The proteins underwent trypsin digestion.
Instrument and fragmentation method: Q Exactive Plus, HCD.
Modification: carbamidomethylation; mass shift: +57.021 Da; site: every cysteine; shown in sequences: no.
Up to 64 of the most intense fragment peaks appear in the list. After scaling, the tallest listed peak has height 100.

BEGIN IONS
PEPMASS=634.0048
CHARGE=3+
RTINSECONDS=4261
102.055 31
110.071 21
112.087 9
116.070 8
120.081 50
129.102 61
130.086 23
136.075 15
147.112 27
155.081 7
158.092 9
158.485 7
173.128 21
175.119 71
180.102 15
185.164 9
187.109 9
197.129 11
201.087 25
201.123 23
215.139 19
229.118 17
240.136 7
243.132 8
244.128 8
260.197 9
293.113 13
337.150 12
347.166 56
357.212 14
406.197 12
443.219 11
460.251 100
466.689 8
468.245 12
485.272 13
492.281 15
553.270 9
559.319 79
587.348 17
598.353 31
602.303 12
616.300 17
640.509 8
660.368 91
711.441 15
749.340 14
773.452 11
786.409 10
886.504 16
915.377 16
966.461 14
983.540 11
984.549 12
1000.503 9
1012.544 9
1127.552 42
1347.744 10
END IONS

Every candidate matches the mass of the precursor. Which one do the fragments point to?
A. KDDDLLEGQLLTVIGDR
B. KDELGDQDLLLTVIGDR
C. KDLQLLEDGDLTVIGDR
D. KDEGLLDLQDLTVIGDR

Best fit: C

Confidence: firm, 99%
Assigned peaks: E immonium 102.055; R-NH3 immonium 112.087; y1-NH3 158.092; int TV-CO 173.128; y1 175.119; int LT-H2O 197.129; int TV 201.123; int LT 215.139; int DL 229.118; int LE 243.132; b2 244.128; y3 347.166; b3 357.212; y4-NH3 443.219; y4 460.251; b4-NH3 468.245; b4 485.272; y5 559.319; b5 598.353; y6 660.368; b6 711.441; y7 773.452; b9 1012.544; b10 1127.552